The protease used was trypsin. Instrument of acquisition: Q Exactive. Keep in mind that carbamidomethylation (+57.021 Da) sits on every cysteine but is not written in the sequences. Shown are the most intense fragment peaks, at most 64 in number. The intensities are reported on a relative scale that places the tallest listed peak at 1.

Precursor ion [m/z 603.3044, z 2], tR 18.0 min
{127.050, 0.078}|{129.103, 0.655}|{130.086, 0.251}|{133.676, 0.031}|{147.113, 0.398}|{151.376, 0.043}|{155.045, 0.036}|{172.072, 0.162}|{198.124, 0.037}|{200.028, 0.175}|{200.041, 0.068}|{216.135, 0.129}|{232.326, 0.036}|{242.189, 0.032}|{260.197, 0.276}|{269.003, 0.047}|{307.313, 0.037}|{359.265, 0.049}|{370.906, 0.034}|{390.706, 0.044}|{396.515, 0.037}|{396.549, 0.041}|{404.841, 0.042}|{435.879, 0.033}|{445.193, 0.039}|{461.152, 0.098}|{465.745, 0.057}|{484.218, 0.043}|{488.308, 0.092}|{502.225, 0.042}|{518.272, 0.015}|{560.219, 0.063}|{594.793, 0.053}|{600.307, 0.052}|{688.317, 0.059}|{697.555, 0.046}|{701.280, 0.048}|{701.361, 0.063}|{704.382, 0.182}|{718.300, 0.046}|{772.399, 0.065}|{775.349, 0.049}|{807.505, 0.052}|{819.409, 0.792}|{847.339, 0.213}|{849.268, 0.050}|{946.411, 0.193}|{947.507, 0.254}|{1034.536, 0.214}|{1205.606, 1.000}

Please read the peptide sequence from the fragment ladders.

A precursor at m/z 603.3044 with charge 2+ means a neutral mass of 1204.594 Da.

y series read C-terminus first; origin at water plus a proton (19.018):
y1 147.113: +128.095 = K
y2 260.197: +113.084 = L/I
y3 359.265: +99.068 = V
y4 488.308: +129.043 = E
y6 704.382: +216.074 = a gap that could be D + T, or E + S
y7 819.409: +115.027 = D
y8 947.507: +128.098 = K
y9 1034.536: +87.029 = S
The whole peptide (MH+) lies 171.07 above the last y ion, matching a gap that could be G + N

b series, N-terminal residue first, counted from a proton (1.007):
b2 172.072: +171.065 = a gap that could be G + N
b(n) 502.225: +330.153 = a gap that this step does not resolve
b(n) 718.300: +216.075 = a gap that could be D + T, or E + S
b(n) 847.339: +129.039 = E
b(n) 946.411: +99.072 = V
From: last b ion; to: whole peptide (MH+ - H2O); difference: 241.18 = a gap that could be K + L/I

Putting the steps together: <171.065>SKD<216.075>EVLK. This is not a full sequence. L is written for L/I.

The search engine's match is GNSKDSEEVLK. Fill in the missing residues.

171.065 = GN (calculated 171.064)
216.075 = SE (calculated 216.075)
The whole peptide comes to 1204.594 Da, against 1204.594 measured.

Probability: 99%
Peak identities: y1-H2O at 129.103; y1-NH3 at 130.086; y1 at 147.113; b2-NH3 at 155.045; b2 at 172.072; int. SK-H2O at 198.124; int. SK at 216.135; y2-H2O at 242.189; y2 at 260.197; y3 at 359.265; int. SEEV at 445.193; int. DSEE at 461.152; y8-NH3++ at 465.745; b5-H2O at 484.218; y4 at 488.308; b5 at 502.225; parent-NH3++ at 594.793; b7-NH3 at 701.280; y6 at 704.382; b7 at 718.300; y7 at 819.409; b8 at 847.339; b9 at 946.411; y8 at 947.507; y9 at 1034.536; parent at 1205.606